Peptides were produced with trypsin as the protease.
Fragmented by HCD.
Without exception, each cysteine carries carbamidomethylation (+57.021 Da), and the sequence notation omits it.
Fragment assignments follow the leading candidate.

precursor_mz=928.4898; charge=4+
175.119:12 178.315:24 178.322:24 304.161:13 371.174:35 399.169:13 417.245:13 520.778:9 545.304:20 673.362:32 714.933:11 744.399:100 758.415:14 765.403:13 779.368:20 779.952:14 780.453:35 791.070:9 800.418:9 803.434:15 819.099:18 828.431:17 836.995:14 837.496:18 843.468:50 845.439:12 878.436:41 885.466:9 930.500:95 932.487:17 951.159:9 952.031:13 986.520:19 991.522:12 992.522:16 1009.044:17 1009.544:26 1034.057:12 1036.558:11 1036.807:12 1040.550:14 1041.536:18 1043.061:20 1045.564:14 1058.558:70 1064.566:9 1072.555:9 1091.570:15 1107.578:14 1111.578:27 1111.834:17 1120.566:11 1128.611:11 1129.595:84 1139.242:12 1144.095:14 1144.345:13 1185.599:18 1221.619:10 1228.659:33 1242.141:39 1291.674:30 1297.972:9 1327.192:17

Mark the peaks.
y1 +R = 175.119 | y2 +E = 304.161 | y3 +L = 417.245 | y4 +Q = 545.304 | y5 +Q = 673.362 | y6 +A = 744.399 | y7 +V = 843.468 | y8 +S = 930.500 | y9 +Q = 1058.558 | y10 +A = 1129.595 | y11 +V = 1228.659 | y14++ +GML = 765.403 | b4 = 399.169 | b8 = 845.439 | b10 +NI = 1072.555 | b14++ = 800.418 | b18++ = 1034.057 | b19++ +D = 1091.570 | b21++ +GM = 1185.599 | b22++ +L = 1242.141 | b22+++ = 828.431 | b23++ +V = 1291.674 | b24++ +A = 1327.192 | y9-H2O = 1040.550 | y9-NH3 = 1041.536 | y9-H2O++ = 520.778 | y10-H2O = 1111.578 | a4 = 371.174

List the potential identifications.
- [-17.0265]-QMGVPVHINIEEIRKPELDGMLVAQSVAQQLER (99%)

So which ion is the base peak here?
m/z 744.399 is y6: the last 6 residues (AQQLER), charge 1+.